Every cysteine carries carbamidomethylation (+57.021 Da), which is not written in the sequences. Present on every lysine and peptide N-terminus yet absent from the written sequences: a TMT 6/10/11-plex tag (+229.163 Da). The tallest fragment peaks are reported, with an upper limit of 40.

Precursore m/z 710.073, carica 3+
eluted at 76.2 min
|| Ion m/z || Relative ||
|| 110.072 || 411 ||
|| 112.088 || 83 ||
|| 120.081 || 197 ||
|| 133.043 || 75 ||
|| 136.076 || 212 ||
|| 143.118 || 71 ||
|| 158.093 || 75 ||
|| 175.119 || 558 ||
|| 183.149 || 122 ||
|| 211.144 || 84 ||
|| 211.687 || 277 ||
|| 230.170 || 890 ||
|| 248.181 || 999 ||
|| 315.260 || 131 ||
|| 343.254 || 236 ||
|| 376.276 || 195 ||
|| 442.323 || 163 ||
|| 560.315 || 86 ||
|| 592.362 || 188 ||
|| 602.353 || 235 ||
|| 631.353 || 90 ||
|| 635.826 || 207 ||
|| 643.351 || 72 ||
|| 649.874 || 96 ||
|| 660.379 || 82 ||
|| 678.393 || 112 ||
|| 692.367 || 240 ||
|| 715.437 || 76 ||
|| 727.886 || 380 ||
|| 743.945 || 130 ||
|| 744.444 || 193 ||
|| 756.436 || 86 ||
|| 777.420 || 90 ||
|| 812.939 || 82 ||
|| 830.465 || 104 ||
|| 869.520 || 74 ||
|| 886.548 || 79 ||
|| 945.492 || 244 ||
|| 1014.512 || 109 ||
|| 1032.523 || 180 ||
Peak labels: 175.119 -> y1, 660.379 -> y5, 886.548 -> y7, 592.362 -> y10 2+, 649.874 -> y11 2+, 343.254 -> b1, 442.323 -> b2, 602.353 -> b3, 715.437 -> b4, 830.465 -> b5, 945.492 -> b6, 1032.523 -> b7, 158.093 -> y1-NH3, 643.351 -> y5-NH3, 756.436 -> y6-NH3, 869.520 -> y7-NH3, 1014.512 -> b7-H2O, 315.260 -> a1, 112.088 -> Imm-R-NH3, 133.043 -> Imm-C(cam), 230.170 -> whole tag
Shortlist:
* IVCIDDSPIILSELRR - near certain
Matched intensity: 48%
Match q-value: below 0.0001
Measured neutral mass: 2127.197 Da
Stretches of unproven order: P8-I9, S12-R15

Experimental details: Source species: Synechococcus elongatus PCC 7942 = FACHB-805. Sample conditions: strain: PCC 7942; method: TMT labelling, nanoLC-MS/MS Q Exactive HF-X, HCD DDA; mixed conditions: uninduced, 2 h induced, 4 h induced degron system (3 replicates each). Proteins were cut into peptides with trypsin.